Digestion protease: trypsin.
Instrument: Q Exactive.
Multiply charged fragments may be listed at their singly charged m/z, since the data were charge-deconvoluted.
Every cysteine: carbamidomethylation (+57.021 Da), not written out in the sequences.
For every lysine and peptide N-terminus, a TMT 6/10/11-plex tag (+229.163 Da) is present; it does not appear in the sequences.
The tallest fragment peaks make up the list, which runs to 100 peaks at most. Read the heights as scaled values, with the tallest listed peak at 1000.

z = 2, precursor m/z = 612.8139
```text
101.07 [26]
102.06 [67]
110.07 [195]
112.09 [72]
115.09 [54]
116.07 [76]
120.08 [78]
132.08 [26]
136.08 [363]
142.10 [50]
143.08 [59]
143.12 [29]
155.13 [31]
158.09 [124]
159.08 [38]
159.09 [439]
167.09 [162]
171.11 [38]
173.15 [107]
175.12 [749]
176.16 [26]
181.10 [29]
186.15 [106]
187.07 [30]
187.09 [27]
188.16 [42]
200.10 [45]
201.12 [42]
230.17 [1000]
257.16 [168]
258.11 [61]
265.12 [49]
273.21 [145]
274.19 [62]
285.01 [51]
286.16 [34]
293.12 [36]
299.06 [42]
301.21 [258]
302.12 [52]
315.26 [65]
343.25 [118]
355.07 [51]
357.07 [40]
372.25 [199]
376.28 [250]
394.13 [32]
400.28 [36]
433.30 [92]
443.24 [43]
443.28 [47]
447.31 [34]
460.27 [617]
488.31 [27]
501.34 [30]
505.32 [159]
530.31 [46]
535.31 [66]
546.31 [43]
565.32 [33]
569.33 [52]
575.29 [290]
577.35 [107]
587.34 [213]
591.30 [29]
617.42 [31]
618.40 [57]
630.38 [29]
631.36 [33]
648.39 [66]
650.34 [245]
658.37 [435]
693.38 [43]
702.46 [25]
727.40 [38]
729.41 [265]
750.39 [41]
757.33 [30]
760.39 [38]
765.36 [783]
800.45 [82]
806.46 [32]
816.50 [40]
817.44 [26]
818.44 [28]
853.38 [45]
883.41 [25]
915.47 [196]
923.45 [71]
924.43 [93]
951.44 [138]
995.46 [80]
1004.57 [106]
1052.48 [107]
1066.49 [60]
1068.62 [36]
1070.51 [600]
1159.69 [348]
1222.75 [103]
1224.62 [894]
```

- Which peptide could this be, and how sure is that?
  AAYDDWVR (prob. 99%)

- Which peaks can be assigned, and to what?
  175.12: y1+
274.19: y2+
460.27: y3+
575.29: y4+
853.38: y6+
924.43: y7+
301.21: b1+
372.25: b2+
535.31: b3+
650.34: b4+
765.36: b5+
951.44: b6+
158.09: y1-NH3+
257.16: y2-NH3+
443.24: y3-NH3+
273.21: a1+
923.45: a6+
1224.62: precursor+
394.13: int(YDD)
112.09: imm(R-NH3)
136.08: imm(Y)
159.09: imm(W)
230.17: whole tag

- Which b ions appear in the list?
  b1, b2, b3, b4, b5 and b6.